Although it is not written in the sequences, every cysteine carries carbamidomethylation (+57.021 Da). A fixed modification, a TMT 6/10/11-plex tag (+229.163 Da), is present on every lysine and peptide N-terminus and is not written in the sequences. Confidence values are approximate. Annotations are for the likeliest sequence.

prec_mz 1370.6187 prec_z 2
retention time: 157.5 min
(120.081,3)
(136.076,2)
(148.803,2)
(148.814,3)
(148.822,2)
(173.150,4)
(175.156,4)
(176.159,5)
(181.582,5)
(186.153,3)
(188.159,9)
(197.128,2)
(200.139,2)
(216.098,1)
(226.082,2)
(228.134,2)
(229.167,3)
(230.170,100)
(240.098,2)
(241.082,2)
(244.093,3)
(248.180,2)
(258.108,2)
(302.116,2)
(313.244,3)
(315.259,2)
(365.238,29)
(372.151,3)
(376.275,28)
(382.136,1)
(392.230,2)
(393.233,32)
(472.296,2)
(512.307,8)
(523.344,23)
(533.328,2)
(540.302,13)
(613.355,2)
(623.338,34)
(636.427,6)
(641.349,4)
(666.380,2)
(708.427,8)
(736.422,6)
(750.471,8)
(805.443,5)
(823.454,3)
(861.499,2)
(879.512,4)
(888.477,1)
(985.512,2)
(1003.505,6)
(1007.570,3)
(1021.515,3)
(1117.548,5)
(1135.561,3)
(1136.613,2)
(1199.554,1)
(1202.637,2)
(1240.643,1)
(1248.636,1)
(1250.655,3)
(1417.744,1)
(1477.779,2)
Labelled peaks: 376.275 -> y1 +K; 523.344 -> y2 +F; 636.427 -> y3 +I; 750.471 -> y4 +N; 879.512 -> y5 +E; 1007.570 -> y6 +Q; 1136.613 -> y7 +E; 1250.655 -> y8 +N; 1477.779 -> y10 +NI; 393.233 -> b1 +Y; 540.302 -> b2 +F; 861.499 -> y5-H2O; 623.338 -> b3-H3PO4; 736.422 -> b4-H3PO4; 365.238 -> a1; 512.307 -> a2; 200.139 -> internal-NI-CO; 216.098 -> internal-NE-CO; 226.082 -> internal-NE-H2O; 228.134 -> internal-NI; 240.098 -> internal-EQ-H2O; 244.093 -> internal-NE; 258.108 -> internal-EQ; 372.151 -> internal-NEQ; 120.081 -> immonium F; 136.076 -> immonium Y; 230.170 -> tag ion
Possible identities:
- YFT(ph)LS(ph)M(ox)DNINEQENIFK: 99%
Error: -3.0 ppm
Intensity explained: 75%
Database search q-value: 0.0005
Measured neutral mass: 2739.223 Da
Order not fixed by the main ion series: T3-D7, N8-I9

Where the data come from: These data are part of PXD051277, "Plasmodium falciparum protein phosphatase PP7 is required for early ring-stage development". Organism of origin: Plasmodium falciparum 3D7. Conditions of this sample: strain: 3D7 DiCre PP7-HA:loxP; material: schizonts (saponin-lysed parasite pellet); medium: RPMI 1640 with Albumax II in human erythrocytes; extract: SMOAC phosphopeptide enrichment, basic reversed-phase fractionation; tmt channels: vehicle (DMSO) vs rapamycin-induced PP7 disruption, 5 each; fraction: fraction 4. enzyme=trypsin. The mass spectrometer used was Orbitrap Eclipse, with HCD as the fragmentation method.